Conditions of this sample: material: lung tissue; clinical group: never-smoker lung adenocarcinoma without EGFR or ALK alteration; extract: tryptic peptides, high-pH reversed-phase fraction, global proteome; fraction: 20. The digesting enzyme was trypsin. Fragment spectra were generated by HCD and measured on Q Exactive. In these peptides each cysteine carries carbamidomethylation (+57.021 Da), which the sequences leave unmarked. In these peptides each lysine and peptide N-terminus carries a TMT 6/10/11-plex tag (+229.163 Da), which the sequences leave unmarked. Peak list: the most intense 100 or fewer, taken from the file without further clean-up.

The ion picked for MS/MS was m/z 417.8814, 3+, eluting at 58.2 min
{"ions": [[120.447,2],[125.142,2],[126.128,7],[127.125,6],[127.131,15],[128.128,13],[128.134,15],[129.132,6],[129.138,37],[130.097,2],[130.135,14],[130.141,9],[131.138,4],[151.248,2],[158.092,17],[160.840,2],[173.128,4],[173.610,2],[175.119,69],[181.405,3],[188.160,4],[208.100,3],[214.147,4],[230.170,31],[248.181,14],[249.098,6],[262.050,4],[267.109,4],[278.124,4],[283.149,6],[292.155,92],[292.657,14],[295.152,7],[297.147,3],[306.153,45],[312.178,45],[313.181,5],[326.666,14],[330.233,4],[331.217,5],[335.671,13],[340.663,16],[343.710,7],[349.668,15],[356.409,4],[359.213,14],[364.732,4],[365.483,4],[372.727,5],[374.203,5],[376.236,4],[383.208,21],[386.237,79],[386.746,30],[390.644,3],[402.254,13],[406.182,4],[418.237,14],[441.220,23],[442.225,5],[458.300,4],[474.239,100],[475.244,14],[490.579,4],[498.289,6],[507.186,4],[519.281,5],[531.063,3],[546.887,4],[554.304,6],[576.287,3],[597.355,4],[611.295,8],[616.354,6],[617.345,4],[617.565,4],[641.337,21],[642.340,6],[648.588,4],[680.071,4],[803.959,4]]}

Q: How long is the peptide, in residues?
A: The peptide is 8 residues long.

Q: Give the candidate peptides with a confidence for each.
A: EDHSLEHR
Certainty: very strong, 99%

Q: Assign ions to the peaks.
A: 126.128 reporter, 127.125 reporter, 127.131 reporter, 128.128 reporter, 128.134 reporter, 129.132 reporter, 129.138 reporter, 130.135 reporter, 130.141 reporter, 131.138 reporter, 158.092 y1-NH3, 175.119 y1, 230.170 whole tag, 249.098 EH-H2O internal, 267.109 EH internal, 295.152 y2-NH3, 297.147 b3-H2O²⁺, 306.153 b3²⁺, 312.178 y2, 313.181 y2+i, 331.217 a1, 340.663 b4-H2O²⁺, 349.668 b4²⁺, 359.213 b1, 441.220 y3, 442.225 y3+i, 474.239 b2, 475.244 b2+i, 554.304 y4, 611.295 b3, 641.337 y5, 642.340 y5+i